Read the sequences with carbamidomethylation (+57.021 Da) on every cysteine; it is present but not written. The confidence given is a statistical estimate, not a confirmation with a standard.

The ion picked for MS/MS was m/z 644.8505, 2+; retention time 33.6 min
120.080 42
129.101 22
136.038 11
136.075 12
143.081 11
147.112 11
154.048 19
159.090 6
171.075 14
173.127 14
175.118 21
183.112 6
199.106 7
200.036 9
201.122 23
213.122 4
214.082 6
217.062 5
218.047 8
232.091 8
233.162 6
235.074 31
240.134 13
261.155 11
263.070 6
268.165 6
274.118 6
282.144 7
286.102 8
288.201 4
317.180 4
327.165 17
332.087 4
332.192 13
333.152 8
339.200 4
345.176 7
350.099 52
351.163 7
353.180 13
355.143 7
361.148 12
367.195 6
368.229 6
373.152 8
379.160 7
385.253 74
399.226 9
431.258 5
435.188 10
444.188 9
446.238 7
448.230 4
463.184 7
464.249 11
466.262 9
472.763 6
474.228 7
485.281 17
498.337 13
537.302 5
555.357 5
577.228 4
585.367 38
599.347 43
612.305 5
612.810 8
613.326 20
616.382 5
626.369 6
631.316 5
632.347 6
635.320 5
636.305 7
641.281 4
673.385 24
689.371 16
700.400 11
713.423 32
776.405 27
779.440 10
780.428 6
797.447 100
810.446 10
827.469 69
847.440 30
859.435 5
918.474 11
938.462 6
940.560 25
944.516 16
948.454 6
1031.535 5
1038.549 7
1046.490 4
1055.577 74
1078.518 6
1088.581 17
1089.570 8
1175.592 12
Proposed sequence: LSGSFPTPAVANK
How sure: near certain
PTMs: none
Molecular formula: C58H93N15O18
Mass error: +3.2 ppm
Intensity explained: 35%
Bond coverage: 11 of 12
From protein: CID domain-containing protein 1 (cids-1, P34281)
Residues: 136-148
Species: Caenorhabditis elegans
Observed mass: 1287.686 Da
Fragment annotation: 120.08 is imm(F); 129.10 is y1-H2O; 147.11 is y1; 173.13 is a2; 183.11 is b2-H2O; 201.12 is b2; 214.08 is internal SGS-H2O; 232.09 is internal SGS; 240.13 is b3-H2O; 261.16 is y2; 268.17 is internal PAV; 317.18 is a4; 327.17 is b4-H2O; 332.19 is y3; 339.20 is internal PAVA; 345.18 is b4; 367.20 is internal PTPA; 379.16 is internal SGSF; 399.23 is y8(2+); 431.26 is y4; 464.25 is y9-NH3(2+); 466.26 is internal PTPAV; 472.76 is y9(2+); 474.23 is b5-H2O; 537.30 is internal PTPAVA; 599.35 is y6; 700.40 is y7; 779.44 is y8-H2O; 780.43 is y8-NH3; 797.45 is y8; 944.52 is y9; 1031.54 is y10; 1088.58 is y11; 1175.59 is y12

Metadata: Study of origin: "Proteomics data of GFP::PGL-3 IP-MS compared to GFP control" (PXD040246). The sample originates from Caenorhabditis elegans. Sample details: material: embryos; treatment: heat stress (26 °C); extract: GFP-Trap immunoprecipitation. The peptides result from digestion with trypsin. The mass spectrometer used was Orbitrap Exploris 480, with HCD as the fragmentation method.